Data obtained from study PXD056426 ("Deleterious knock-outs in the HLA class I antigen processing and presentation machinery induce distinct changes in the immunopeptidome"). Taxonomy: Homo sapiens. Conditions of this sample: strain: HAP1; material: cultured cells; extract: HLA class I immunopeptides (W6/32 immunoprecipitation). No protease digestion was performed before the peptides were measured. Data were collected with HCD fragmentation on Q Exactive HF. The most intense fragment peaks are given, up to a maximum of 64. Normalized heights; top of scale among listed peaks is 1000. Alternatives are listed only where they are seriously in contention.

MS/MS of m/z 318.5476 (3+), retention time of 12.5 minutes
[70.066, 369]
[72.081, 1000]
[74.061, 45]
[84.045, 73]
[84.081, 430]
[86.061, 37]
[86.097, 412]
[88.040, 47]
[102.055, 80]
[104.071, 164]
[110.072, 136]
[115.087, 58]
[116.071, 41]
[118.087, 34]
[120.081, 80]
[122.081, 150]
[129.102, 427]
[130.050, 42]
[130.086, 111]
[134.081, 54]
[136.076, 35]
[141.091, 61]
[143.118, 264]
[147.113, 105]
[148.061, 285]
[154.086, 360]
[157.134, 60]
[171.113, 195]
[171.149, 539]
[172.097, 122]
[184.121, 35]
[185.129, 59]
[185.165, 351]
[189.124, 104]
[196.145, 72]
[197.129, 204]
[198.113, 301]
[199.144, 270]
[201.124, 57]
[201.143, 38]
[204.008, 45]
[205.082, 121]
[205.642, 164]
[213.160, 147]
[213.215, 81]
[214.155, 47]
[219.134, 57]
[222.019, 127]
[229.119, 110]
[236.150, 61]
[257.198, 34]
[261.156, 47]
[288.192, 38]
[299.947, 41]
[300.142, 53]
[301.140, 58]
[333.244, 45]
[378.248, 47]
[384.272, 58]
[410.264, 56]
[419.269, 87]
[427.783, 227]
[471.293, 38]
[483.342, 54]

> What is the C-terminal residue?
Lysine [K].

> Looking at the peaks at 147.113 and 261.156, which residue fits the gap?
A difference of 114.043 is observed; it matches asparagine (N), residue mass 114.043.

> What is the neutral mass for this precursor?
It is 952.621 Da, since (m/z − 1.00728) × 3 gives that value.

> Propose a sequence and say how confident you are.
  VVRKPLNK | 98%

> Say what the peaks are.
70.066: P immonium, 72.081: V immonium, 74.061: y1²⁺, 84.081: K-NH3 immonium, 86.097: L/I immonium, 129.102: y1-H2O, 130.086: y1-NH3, 147.113: y1, 171.149: a2, 199.144: b2, 236.150: y4²⁺, 261.156: y2, 378.248: y6²⁺, 384.272: internal-VRK, 419.269: y7-NH3²⁺, 427.783: y7²⁺, 471.293: y4, 483.342: b4

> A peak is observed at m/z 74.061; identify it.
It is y1²⁺ at m/z 74.061: the last residue (K), charge 2+.